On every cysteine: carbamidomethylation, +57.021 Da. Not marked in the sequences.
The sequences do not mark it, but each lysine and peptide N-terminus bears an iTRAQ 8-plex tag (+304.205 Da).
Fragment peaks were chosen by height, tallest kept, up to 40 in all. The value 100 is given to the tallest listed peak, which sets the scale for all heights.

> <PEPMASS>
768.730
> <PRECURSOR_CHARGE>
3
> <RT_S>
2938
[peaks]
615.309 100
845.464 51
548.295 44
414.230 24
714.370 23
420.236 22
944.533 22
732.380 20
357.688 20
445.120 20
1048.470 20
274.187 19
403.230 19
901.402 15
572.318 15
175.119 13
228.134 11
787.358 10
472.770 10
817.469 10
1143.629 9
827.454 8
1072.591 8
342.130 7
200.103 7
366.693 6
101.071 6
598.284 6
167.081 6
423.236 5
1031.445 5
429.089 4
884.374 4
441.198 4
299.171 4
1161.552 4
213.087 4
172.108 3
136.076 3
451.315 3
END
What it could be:
#1 DQPSLVQAIFNGDPDEVR | very strong
Modifications: only the fixed ones | Chemical formula: C93[13C]7H158N27[15N]O34 | Theoretical neutral mass: 2303.1700 Da | Matched intensity: 80% | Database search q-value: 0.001 | Protein: Serine/threonine-protein phosphatase 6 regulatory ankyrin repeat subunit A (Ankrd28, A0A8I5ZRD0) | Stretches of unproven order: P3-S4, G12-D13, P14-D15
Peaks accounted for: 101.071 = Imm-Q, 172.108 = internal QA-CO, 175.119 = y1, 200.103 = internal QA, 213.087 = internal DP, 228.134 = internal VQ, 274.187 = y2, 299.171 = internal VQA, 342.130 = internal PDE, 403.230 = y3, 420.236 = b1, 441.198 = internal PDEV, 548.295 = b2, 598.284 = y5-NH3, 615.309 = y5, 714.370 = b4-H2O, 732.380 = b4, 787.358 = y7, 817.469 = a5, 827.454 = b5-H2O, 845.464 = b5, 884.374 = y8-NH3, 901.402 = y8, 944.533 = b6, 1031.445 = y9-NH3, 1048.470 = y9, 1072.591 = b7, 1143.629 = b8, 1161.552 = y10

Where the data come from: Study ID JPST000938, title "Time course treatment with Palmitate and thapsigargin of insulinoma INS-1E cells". Material from Rattus rattus was analysed. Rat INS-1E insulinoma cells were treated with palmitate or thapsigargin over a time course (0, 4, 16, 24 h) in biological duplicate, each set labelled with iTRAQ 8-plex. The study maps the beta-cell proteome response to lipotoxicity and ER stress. Recorded for this sample: material: INS-1E insulinoma cells; strain: INS-1E. Enzymatic digestion was performed using trypsin. Acquisition: HCD on LTQ Orbitrap Velos.